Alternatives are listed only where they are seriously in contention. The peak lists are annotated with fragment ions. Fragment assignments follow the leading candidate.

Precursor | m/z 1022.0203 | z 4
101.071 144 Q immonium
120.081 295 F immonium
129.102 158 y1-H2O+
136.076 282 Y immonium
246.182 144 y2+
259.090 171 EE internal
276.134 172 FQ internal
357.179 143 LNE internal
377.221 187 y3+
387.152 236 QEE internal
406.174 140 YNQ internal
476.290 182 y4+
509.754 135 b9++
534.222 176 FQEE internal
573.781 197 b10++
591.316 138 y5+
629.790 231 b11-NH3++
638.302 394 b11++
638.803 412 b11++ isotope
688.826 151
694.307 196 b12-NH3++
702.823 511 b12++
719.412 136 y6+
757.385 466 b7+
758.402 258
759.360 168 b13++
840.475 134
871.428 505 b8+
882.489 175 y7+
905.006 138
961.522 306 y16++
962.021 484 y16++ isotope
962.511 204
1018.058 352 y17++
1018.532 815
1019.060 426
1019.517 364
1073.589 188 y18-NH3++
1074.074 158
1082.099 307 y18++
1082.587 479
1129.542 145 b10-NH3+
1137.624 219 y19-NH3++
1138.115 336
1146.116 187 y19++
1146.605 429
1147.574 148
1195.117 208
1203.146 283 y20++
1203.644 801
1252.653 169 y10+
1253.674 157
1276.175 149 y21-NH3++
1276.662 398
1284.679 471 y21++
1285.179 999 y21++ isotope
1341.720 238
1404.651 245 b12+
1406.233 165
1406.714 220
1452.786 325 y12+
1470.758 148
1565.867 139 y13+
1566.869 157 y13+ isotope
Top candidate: ATNDKNINFQEEIYNQQLNEIISLQELYKDVMVK - confident, 99%
Modifications: none
Elemental formula: C180H286N46O60S
Calculated mass: 4084.0463 Da
Precursor error: +1.4 ppm
Matched intensity: 64%
Backbone bonds with an ion: 21 of 33
Source protein: Uncharacterized protein (Celly_1349, F0RHD5)
Position in protein: 214-247
Order taken from the database: A1-I7, N19-I21, S23-L24, Q25-L27, V33-K34

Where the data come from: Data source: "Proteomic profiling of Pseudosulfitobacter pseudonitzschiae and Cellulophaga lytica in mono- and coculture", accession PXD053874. Organisms in this study: Cellulophaga lytica and Pseudosulfitobacter pseudonitzschiae. Experimental condition: material: cells from agar colonies; medium: RMAR agar (1.2% agar). enzyme=trypsin. Fragmentation was carried out by HCD, with Orbitrap Exploris 480 as the instrument.